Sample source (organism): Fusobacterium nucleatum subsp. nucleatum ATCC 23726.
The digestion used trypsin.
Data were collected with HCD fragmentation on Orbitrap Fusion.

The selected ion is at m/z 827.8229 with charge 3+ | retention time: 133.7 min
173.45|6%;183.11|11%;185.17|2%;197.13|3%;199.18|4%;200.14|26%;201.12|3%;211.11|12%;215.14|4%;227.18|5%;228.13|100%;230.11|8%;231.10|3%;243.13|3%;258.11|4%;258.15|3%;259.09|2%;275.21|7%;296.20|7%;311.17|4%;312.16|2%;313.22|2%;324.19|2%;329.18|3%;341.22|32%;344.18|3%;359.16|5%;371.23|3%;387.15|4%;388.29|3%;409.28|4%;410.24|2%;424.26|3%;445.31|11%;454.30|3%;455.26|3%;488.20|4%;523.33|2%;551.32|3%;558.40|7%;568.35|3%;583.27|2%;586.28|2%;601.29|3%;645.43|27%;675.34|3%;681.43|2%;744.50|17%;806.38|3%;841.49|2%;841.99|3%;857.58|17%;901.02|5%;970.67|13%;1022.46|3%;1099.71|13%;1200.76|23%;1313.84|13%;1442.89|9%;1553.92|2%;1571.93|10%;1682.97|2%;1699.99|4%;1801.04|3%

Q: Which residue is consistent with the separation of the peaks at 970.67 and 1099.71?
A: That is a gap of 129.04, so it matches glutamate (E) (residue mass 129.04).

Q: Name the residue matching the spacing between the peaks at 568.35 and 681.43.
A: The gap equals 113.08 and corresponds to leucine or isoleucine (L/I), which has a residue mass of 113.08.

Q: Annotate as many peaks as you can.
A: 228.13 b(2), 341.22 b(3), 645.43 y(6), 200.14 a(2), 1200.76 y(11), 857.58 y(8), 744.50 y(7), 1099.71 y(10), 970.67 y(9), 1313.84 y(12), 211.11 b(2)-NH3, 183.11 SL-H2O internal, 445.31 y(4), 1571.93 y(14), 1442.89 y(13), 230.11 TQ internal, 558.40 y(5), 275.21 y(2), 901.02 y(16) 2+, 359.16 TQE internal, 227.18 IL internal, 199.18 IL-CO internal, 488.20 TQEE internal, 1699.99 y(15), 311.17 NLT-H2O internal, 258.11 QE internal, 387.15 QEE internal, 215.14 LT internal, 258.15 SLG internal, 551.32 b(5)-NH3, 454.30 b(4), 1801.04 y(16), 344.18 ELT internal, 568.35 b(5), 231.10 TE internal, 243.13 EL internal, 201.12 SL internal, 371.23 SLGL internal, 841.99 y(15)-NH3 2+, 197.13 LT-H2O internal, 388.29 y(3), 329.18 NLT internal, 455.26 NILN internal, 313.22 a(3), 259.09 EE internal, 324.19 b(3)-NH3, 681.43 b(6), 1553.92 y(14)-H2O, 1682.97 y(15)-NH3, 841.49 y(15)-H2O 2+

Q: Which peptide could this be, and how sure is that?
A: INILNLTQEELTELLVSLGLKK
Posterior probability: 99%
Other candidates: none

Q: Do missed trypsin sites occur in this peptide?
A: 1 in total, after K21.

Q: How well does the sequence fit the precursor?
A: The error is +0.1 ppm relative to the theoretical m/z of 827.8228.